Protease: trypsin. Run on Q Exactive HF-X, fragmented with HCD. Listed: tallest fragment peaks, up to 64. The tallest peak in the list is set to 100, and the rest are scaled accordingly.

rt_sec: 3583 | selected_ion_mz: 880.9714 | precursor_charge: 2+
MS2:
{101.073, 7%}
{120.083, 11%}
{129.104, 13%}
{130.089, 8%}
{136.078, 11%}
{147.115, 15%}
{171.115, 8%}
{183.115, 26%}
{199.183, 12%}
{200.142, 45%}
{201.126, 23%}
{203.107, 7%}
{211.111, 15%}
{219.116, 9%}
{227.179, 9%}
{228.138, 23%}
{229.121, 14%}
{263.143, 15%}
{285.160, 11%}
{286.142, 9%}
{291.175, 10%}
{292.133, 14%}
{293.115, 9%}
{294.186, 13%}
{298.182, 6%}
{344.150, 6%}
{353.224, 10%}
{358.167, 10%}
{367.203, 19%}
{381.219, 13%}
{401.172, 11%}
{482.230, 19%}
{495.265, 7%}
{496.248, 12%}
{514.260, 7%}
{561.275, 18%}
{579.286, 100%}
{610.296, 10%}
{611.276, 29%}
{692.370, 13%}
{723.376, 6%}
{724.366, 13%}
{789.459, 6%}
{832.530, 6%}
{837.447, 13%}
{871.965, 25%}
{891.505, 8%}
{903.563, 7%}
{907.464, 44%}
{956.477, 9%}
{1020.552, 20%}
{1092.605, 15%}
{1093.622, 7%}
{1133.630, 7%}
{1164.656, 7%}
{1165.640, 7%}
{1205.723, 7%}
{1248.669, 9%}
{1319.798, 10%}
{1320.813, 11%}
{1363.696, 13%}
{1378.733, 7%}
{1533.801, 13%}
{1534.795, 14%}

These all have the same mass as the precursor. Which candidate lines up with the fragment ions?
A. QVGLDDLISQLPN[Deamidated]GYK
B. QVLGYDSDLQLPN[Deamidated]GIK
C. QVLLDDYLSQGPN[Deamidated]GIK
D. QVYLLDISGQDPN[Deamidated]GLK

The peptide is QVGLDDLISQLPN[Deamidated]GYK (A). Count the b and y ions that match: 13 for A, 4 for B, 3 for C and 3 for D.

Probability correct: 99%
Annotated peaks: 579.286 (y5), 200.142 (a2), 907.464 (y8), 611.276 (b6-NH3), 183.115 (internal IS-H2O), 871.965 (precursor-H2O^2+), 228.138 (b2), 201.126 (internal IS), 1020.552 (y9), 367.203 (y3), 482.230 (y4), 211.111 (b2-NH3), 147.115 (y1), 229.121 (internal LD), 1534.795 (y14 iso1), 1533.801 (y14), 837.447 (b8-NH3), 129.104 (y1-H2O), 381.219 (b4-NH3), 692.370 (y6), 724.366 (b7-NH3), 1363.696 (y12), 199.183 (internal LI-CO), 496.248 (b5-NH3), 401.172 (internal GLDD), 136.078 (imm(Y)), 285.160 (b3), 610.296 (b6-H2O), 286.142 (internal GLD), 1248.669 (y11), 227.179 (internal LI), 171.115 (internal GL), 130.089 (y1-NH3), 495.265 (b5-H2O), 101.073 (a1), 1133.630 (y10), 723.376 (b7-H2O), 344.150 (internal LDD)